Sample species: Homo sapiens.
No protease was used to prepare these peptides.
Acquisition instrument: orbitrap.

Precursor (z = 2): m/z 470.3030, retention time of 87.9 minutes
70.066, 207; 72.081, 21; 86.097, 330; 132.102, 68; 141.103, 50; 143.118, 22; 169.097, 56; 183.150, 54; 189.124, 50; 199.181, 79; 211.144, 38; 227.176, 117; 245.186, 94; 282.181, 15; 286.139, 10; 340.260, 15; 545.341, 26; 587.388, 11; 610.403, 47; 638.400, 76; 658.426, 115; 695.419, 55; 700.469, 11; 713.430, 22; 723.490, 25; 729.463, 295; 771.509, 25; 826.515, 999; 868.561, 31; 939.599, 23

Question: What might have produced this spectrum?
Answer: LPALRSIGL - firm

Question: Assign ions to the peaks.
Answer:
| m/z | ion |
|---|---|
| 70.066 | imm P |
| 86.097 | imm L/I |
| 132.102 | y1 |
| 141.103 | internal PA-CO |
| 169.097 | internal PA |
| 183.150 | a2 |
| 189.124 | y2 |
| 211.144 | b2 |
| 282.181 | b3 |
| 545.341 | y5 |
| 610.403 | a6 |
| 638.400 | b6 |
| 658.426 | y6 |
| 729.463 | y7 |
| 826.515 | y8 |
| 939.599 | prec |

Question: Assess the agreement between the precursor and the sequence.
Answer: The calculated value is m/z 470.3029, and the resulting error is +0.2 ppm.

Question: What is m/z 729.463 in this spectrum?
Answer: m/z 729.463 represents y7, namely the last 7 residues (ALRSIGL), charge 1+.

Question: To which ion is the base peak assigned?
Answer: For m/z 826.515, the assignment is y8: the last 8 residues (PALRSIGL), charge 1+.

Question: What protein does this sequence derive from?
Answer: Retinoic acid receptor RXR-beta (RXRB, P28702), residues 493 to 501 (other genes whose proteins hold it: 2).